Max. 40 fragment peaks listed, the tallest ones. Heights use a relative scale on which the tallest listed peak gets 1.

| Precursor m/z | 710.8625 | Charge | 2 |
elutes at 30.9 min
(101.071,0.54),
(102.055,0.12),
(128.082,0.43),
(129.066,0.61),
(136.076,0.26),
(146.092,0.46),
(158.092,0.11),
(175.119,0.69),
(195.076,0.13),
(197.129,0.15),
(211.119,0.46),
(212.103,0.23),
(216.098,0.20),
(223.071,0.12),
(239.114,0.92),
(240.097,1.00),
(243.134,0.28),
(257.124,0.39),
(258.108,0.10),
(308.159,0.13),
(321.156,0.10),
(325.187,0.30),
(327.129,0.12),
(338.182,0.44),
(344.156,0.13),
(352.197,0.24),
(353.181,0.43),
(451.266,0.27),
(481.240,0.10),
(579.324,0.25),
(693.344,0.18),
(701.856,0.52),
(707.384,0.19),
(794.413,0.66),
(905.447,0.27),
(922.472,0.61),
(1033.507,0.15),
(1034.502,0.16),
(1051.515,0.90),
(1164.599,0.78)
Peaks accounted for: a1 = 101.07; immonium E = 102.06; immonium Y = 136.08; y1-NH3 = 158.09; y1 = 175.12; internal-QS = 216.10; b2-H2O = 239.11; b2-NH3 = 240.10; internal-IE = 243.13; b2 = 257.12; internal-EQ = 258.11; y2-NH3 = 321.16; y2 = 338.18; internal-QSQ = 344.16; b3-H2O = 352.20; b3-NH3 = 353.18; y3 = 451.27; b4-H2O = 481.24; y4 = 579.32; precursor-H2O++ = 701.86; y5 = 707.38; y6 = 794.41; y7-NH3 = 905.45; y7 = 922.47; y8-H2O = 1033.51; y8-H2O M+1 = 1034.50; y8 = 1051.52; y9 = 1164.60
Candidate: QQIEQSQQLYR
Assignment confidence: near certain
Modified residues: none; Formula: C60H97N19O21; Mass error: -0.1 ppm; Cleavages seen: 9 of 10; Source protein: TIGR04376 family protein (Synpcc7942_1701, Q31MI8); Organism: Synechococcus elongatus; Observed mass: 1419.710 Da; Residues whose order the peaks leave open: none

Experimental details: The specimen is from Synechococcus elongatus PCC 7942 = FACHB-805. Proteins were subjected to digestion with trypsin. Acquisition instrument: Q Exactive.